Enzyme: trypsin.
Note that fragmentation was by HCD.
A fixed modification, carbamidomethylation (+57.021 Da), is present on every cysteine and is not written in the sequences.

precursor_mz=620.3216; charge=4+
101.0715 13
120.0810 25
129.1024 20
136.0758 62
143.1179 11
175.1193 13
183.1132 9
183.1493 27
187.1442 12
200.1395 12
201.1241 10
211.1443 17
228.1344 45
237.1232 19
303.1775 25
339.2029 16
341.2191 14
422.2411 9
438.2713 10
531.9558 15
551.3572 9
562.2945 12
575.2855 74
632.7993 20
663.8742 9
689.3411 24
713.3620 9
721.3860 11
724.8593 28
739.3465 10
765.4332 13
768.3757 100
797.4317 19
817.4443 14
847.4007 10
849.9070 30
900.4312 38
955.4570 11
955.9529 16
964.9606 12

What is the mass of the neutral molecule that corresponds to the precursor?
2477.257 Da = 4 × (m/z − 1.00728).

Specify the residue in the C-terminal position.
Arginine [R].

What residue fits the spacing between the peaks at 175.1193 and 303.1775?
The separation is 128.0582, consistent with glutamine (Q) at residue mass 128.0586.

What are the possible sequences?
INLPIQTYSALN[+0.9840]FRETSPEQR
Assignment confidence: 99%

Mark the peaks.
m/z 768.3757: y13(2+)
m/z 575.2855: y9(2+)
m/z 136.0758: imm Y
m/z 228.1344: b2
m/z 900.4312: y15(2+)
m/z 849.9070: y14(2+)
m/z 724.8593: y12(2+)
m/z 183.1493: internal-LP-28
m/z 303.1775: y2
m/z 120.0810: imm F
m/z 689.3411: y11(2+)
m/z 632.7993: y10(2+)
m/z 211.1443: internal-LP
m/z 955.9529: y16-17(2+)
m/z 339.2029: internal-PIQ
m/z 341.2191: b3
m/z 101.0715: imm Q
m/z 175.1193: y1
m/z 200.1395: a2
m/z 955.4570: y16-18(2+)
m/z 438.2713: b4
m/z 551.3572: b5
m/z 713.3620: y18(3+)

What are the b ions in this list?
b2, b3, b4 and b5.

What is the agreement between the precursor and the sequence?
Against the calculated m/z of 620.3210, the error is +0.9 ppm.

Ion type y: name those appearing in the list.
y1, y2, y9, y10, y11, y12, y13, y14, y15 and y18.